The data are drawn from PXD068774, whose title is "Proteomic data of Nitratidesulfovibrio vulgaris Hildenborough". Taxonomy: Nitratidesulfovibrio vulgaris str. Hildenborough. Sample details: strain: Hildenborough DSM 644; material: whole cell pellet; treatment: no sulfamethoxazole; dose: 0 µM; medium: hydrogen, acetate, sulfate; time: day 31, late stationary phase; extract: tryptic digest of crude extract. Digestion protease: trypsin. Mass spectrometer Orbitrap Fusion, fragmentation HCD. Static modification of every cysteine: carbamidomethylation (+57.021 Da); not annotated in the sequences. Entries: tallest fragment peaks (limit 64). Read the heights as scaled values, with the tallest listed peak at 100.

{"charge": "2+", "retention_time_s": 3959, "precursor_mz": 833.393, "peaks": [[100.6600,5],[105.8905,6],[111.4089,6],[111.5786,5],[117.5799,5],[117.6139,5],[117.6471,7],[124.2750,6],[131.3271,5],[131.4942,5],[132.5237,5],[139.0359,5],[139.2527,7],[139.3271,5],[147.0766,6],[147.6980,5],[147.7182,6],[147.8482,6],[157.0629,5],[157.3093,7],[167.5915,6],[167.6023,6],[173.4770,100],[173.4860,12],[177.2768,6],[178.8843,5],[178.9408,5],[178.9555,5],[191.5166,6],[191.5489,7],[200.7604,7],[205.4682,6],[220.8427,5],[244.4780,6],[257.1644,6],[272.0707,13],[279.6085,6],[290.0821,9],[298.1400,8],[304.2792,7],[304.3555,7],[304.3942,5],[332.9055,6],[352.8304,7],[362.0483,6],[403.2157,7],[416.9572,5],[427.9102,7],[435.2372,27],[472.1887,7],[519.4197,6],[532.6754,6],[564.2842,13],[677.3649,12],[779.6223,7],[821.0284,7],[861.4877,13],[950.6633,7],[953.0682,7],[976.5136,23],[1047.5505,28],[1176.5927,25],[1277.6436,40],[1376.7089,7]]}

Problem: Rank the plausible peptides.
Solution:
- ECVTEADALLEPYR [0.99]

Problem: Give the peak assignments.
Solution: 435.2372 = y3; 564.2842 = y4; 677.3649 = y5; 861.4877 = y7; 976.5136 = y8; 1047.5505 = y9; 1176.5927 = y10; 1277.6436 = y11; 1376.7089 = y12; 290.0821 = b2; 272.0707 = b2-18; 472.1887 = b4-18

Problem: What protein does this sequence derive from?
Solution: Universal stress protein family (DVU_0423, Q72EZ5), residues 59 to 72.

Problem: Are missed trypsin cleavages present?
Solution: None were missed.